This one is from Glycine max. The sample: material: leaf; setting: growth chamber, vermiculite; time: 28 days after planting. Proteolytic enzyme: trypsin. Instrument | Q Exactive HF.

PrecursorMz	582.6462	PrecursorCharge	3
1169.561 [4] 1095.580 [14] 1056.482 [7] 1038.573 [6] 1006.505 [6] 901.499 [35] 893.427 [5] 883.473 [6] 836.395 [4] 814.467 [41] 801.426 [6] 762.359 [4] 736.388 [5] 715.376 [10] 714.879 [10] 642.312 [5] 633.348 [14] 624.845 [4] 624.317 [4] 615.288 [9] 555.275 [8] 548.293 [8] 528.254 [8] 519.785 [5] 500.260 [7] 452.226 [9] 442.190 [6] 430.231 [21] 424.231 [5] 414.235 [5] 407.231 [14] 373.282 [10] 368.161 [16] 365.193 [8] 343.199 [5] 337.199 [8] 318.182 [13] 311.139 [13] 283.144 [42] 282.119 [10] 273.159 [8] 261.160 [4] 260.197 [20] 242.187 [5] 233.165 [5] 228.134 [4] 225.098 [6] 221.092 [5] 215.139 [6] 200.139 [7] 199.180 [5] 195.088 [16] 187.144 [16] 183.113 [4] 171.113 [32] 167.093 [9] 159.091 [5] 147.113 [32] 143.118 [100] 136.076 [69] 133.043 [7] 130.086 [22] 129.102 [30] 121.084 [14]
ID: GLFYGIGHSPNTELLK (confidence 99%)
PTMs: none | Theoretical neutral mass: 1744.9148 Da | Intensity explained: 74% | Bonds covered: 10 of 15 | Measured neutral mass: 1744.917 Da | Order taken from the database: G1-L2, G5-I6, P10-E13
Ion assignments:
129.102 → y1-H2O+
130.086 → y1-NH3+
136.076 → immonium Y
143.118 → a2+
147.113 → y1+
167.093 → int. GH-CO
171.113 → b2+
187.144 → y3++
195.088 → int. GH
221.092 → int. YG
225.098 → int. HS
228.134 → int. GIG
233.165 → int. LF-CO
242.187 → y2-H2O+
260.197 → y2+
261.160 → int. LF
282.119 → int. GHS
283.144 → int. FY-CO
311.139 → int. FY
318.182 → b3+
365.193 → int. GIGH
368.161 → int. FYG
373.282 → y3+
519.785 → y9++
548.293 → y10++
555.275 → int. PNTEL
633.348 → y12++
714.879 → y13++
715.376 → y13++ 13C
814.467 → y7+
901.499 → y8+
1095.580 → y10+